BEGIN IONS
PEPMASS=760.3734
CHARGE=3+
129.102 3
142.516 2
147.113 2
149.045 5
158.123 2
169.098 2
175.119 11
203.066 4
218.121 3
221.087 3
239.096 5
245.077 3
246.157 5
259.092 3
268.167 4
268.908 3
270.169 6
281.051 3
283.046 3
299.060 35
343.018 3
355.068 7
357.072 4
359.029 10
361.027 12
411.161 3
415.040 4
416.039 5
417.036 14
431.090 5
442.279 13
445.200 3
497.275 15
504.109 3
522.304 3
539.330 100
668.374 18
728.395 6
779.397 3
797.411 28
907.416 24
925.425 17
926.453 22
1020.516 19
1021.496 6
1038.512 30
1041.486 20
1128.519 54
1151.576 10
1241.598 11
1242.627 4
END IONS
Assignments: y1 +R 175.12 | y2 +A 246.16 | y4 +PV 442.28 | y5 +P 539.33 | y5 2+ 270.17 | y6 +E 668.37 | y7 +E 797.41 | y8 +E 926.45 | y9 +D 1041.49 | y10 +S 1128.52 | y11 +I 1241.60 | b2 +AP 169.10 | b3 +V 268.17 | b6 +AGT 497.28 | b10 925.43 | b11 +I 1038.51 | b12 +I 1151.58 | y5-NH3 522.30 | y7-H2O 779.40 | b10-H2O 907.42 | b11-H2O 1020.52 | SD internal 203.07 | DE internal 245.08 | EE internal 259.09
Interpretation: APVAGTPDESIISDEEEPPVAR
Conf.: 99%
Close rivals: none
Molecular formula: C97H155N25O38; Matched intensity: 73%; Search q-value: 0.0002; Source protein: cAMP-dependent protein kinase type II regulatory subunit (LOC113494793, A0A7E5VLJ2); Position in protein: 56-77

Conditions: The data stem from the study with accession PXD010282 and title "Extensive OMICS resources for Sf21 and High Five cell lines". The study covers Spodoptera frugiperda and Trichoplusia ni. The sample: strain: High Five; material: cells; extract: tryptic peptides, high pH reversed-phase prefractionated; method: MaxQuant Andromeda peak list, HCD FTMS. The sample was digested using trypsin. Fragments with a clear isotope pattern were recalculated as singly charged ions.